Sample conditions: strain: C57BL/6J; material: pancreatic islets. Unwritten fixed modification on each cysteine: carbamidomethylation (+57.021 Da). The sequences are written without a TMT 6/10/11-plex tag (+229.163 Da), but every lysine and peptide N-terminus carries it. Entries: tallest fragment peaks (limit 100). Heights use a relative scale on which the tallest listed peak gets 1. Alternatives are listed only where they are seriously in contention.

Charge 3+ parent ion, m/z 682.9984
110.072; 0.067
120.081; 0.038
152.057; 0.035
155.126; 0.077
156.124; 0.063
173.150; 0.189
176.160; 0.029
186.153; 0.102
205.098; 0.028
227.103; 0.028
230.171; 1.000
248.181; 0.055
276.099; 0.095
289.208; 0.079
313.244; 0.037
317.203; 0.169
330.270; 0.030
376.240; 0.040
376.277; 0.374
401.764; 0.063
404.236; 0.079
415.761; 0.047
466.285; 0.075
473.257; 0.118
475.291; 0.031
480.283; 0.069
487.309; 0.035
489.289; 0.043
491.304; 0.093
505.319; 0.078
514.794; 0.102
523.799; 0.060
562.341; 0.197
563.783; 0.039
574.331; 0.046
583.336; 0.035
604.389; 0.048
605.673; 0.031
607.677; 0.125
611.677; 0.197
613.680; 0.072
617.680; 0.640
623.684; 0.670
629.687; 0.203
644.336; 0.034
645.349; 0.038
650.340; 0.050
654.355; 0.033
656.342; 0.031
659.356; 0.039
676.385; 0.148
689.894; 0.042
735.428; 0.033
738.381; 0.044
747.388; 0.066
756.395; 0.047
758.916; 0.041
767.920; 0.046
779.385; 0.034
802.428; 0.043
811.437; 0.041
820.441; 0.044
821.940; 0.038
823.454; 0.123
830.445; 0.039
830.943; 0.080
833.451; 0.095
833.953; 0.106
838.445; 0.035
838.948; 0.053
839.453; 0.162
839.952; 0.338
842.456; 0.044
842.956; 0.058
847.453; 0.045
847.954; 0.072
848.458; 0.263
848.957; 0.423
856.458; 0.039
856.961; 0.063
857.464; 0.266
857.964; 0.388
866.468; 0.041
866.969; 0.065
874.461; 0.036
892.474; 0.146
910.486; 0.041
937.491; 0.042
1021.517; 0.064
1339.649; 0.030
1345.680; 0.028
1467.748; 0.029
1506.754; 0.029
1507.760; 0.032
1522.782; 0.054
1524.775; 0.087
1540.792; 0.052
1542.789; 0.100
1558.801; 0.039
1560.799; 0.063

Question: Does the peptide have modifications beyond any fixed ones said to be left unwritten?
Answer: Yes, the peptide has phosphorylation on S3 and phosphorylation on S6.

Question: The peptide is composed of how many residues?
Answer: Length: 11 residues.

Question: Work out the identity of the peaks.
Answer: 376.277 is y1, 505.319 is y2, 562.341 is y3, 676.385 is y4, 823.454 is y5, 317.203 is b1, 404.236 is b2, 487.309 is y2-H2O, 659.356 is y4-NH3, 892.474 is y6-H3PO4, 1021.517 is y7-H3PO4, 689.894 is y8-H3PO4++, 473.257 is b3-H3PO4, 910.486 is b4-H2O, 415.761 is b4-H3PO4++, 480.283 is b5-H3PO4++, 563.783 is b6-H3PO4++, 289.208 is a1, 376.240 is a2, 650.340 is p-H3PO4+++, 120.081 is F immonium, 230.171 is intact tag

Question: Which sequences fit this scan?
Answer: SSS(ph)KES(ph)FNGEK
Probability: 0.85
Other candidates: SS(ph)SKES(ph)FNGEK (confidence 0.10)

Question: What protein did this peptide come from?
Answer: Protein FAM135A (Fam135a, Q6NS59), residues 661 to 671.

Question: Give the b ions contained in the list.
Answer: b1 and b2.

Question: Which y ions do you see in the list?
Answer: y1, y2, y3, y4 and y5.

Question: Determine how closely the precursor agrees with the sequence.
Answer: Theoretical m/z 682.9966; mass error +2.6 ppm.